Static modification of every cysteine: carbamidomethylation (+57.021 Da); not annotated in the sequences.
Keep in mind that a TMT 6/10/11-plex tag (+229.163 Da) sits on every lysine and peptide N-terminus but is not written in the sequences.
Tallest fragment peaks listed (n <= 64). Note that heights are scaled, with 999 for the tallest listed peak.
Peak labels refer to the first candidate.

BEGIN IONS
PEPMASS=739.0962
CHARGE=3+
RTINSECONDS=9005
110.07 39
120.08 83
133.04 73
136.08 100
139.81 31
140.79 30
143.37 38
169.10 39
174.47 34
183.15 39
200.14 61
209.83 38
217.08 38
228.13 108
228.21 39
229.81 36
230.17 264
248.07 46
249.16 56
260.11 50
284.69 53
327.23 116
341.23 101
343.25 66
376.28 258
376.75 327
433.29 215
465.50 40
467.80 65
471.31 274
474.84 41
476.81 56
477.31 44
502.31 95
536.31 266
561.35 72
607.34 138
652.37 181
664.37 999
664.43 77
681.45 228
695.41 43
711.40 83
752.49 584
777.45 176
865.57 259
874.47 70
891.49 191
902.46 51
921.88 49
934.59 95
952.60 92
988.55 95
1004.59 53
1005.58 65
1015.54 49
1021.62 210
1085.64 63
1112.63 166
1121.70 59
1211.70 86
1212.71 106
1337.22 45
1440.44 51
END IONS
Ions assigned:
| m/z | ion |
|---|---|
| 376.28 | y1 |
| 536.31 | y2 |
| 607.34 | y3 |
| 664.37 | y4 |
| 777.45 | y5 |
| 891.49 | y6 |
| 343.25 | b1 |
| 471.31 | b2 |
| 681.45 | b4 |
| 752.49 | b5 |
| 865.57 | b6 |
| 952.60 | b7 |
| 1112.63 | b8 |
| 1211.70 | b9 |
| 874.47 | y6-NH3 |
| 664.43 | b4-NH3 |
| 934.59 | b7-H2O |
| 200.14 | int(LN-CO) |
| 228.13 | int(LN) |
| 248.07 | int(SC) |
| 260.11 | int(CV) |
| 133.04 | imm C(cam) |
| 230.17 | whole tag |
| 1212.71 | b9 13C |
Rank 1: LQPIALSCVLNIGACK [near certain]
Mods: only the fixed ones | Chemical formula: C92[13C]8H173N23[15N]2O26S2 | Monoisotopic mass: 2214.2634 Da | Share of listed intensity explained: 62% | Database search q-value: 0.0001 | Protein match: Peptidyl-prolyl cis-trans isomerase D (PPID, G3XEW7) | Protein's organism: Felis catus | Neutral mass: 2214.267 Da

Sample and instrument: Sample: Felis catus. The digest was prepared with trypsin. The experiment used Orbitrap Fusion Lumos as its mass spectrometer.